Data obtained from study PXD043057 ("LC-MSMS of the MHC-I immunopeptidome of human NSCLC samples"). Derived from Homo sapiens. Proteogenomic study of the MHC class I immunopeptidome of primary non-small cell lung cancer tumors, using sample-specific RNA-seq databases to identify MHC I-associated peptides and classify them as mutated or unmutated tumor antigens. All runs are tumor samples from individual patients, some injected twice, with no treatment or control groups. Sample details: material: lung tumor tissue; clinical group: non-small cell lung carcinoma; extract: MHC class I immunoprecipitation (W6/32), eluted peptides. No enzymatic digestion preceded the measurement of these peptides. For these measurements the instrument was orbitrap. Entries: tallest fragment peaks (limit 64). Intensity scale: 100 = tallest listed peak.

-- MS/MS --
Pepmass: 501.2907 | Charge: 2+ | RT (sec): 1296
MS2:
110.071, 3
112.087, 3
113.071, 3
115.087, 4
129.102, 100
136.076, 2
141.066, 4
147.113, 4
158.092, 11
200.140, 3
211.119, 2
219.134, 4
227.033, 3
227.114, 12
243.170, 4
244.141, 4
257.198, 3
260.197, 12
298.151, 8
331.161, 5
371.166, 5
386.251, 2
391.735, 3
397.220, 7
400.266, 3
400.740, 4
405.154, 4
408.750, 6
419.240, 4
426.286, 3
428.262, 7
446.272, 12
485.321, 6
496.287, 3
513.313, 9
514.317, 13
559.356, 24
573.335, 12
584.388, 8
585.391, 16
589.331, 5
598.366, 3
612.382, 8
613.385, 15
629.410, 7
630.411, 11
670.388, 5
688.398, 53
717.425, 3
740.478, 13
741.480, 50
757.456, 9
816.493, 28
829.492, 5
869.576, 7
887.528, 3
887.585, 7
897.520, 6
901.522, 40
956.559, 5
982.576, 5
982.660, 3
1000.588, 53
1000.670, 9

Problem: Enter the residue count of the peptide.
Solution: Length: 9 residues.

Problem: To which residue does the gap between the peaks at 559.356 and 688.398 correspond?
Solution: A gap of 129.042 fits glutamate (E), residue mass 129.043.

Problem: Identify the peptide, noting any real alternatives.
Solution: NAKEIARTV [very strong]

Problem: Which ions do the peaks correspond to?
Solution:
y2	219.134
y4	446.272
y5	559.356
y6	688.398
y7	816.493
y7++	408.750
y8	887.528
y4-H2O	428.262
y6-H2O	670.388
a2	158.092
Imm-R-NH3	112.087